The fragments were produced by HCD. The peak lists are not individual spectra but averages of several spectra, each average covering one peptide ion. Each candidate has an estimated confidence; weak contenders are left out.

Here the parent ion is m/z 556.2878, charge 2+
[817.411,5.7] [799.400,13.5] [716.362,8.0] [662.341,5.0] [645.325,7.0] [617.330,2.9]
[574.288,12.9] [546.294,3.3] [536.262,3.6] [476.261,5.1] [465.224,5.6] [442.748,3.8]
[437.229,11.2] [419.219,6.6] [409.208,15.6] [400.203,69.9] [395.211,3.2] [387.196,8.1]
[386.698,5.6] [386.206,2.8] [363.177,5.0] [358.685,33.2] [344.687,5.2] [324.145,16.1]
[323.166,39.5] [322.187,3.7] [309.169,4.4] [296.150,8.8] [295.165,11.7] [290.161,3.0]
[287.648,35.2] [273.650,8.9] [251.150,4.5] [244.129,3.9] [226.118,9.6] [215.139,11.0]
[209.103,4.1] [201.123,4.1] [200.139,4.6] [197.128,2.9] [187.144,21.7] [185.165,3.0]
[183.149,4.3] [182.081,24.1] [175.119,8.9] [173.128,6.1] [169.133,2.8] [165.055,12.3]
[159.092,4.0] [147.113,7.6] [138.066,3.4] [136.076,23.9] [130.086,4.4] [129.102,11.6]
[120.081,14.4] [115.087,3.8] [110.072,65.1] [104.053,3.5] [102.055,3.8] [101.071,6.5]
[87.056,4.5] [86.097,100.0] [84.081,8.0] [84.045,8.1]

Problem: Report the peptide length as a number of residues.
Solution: It has 9 residues.

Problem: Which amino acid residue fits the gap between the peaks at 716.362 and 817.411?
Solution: They sit 101.049 apart, and that matches threonine (T) (residue mass 101.048).

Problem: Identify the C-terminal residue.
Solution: Tyrosine, written Y.

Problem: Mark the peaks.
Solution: y1 (182.081) | y2 (295.165) | b2 (324.145) | b3 (437.229) | b4 (574.288) | b4²⁺ (287.648) | b5 (645.325) | b5²⁺ (323.166) | b6 (716.362) | b6²⁺ (358.685) | b7 (817.411) | b7²⁺ (409.208) | b3-H2O (419.219) | b7-H2O (799.400) | b7-H2O²⁺ (400.203) | a2 (296.150) | a4 (546.294) | a5 (617.330) | internal TL-CO (187.144) | internal TL-H2O (197.128) | internal HA (209.103) | internal TL (215.139) | internal AAT-H2O (226.118) | internal AAT (244.129) | internal LH (251.150) | internal LHA (322.187) | immonium L/I (86.097) | immonium H (110.072) | immonium Y (136.076) | immonium W (159.092)

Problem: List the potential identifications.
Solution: {"HWLHAATLY": "99%"}